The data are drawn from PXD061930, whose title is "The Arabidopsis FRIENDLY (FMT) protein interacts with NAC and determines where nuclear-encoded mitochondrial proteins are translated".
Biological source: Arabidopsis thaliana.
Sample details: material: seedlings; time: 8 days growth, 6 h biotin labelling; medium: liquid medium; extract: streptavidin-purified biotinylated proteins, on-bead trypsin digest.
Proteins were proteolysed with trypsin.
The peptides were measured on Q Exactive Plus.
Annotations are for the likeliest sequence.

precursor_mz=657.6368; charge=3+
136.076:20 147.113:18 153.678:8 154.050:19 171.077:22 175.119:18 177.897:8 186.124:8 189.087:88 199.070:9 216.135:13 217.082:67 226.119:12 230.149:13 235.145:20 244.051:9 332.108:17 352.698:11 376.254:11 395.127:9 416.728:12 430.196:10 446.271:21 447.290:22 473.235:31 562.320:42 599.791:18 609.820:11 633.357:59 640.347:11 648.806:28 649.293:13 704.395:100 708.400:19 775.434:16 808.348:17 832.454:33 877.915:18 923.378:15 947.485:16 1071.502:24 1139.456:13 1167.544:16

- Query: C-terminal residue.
  K (lysine).

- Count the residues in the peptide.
  A total of 20 residues.

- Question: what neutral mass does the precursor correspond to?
  It comes to 1969.889 Da, via (m/z − 1.00728) × 3.

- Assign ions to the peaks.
  y1 147.113; a2 189.087; b2-H2O 199.070; internal SK 216.135; b2 217.082; internal TK 230.149; b3 332.108; y7^2 352.698; y3 376.254; y9^2 416.728; y4 447.290; y5 562.320; y6 633.357; y7 704.395; y8 775.434; y9 832.454; y18^2 877.915; y10 947.485; b11 1139.456

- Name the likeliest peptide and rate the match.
  SEDSKFGASDDGAAADATKK, 99%

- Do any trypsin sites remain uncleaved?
  Yes, 2: after K5 and K19.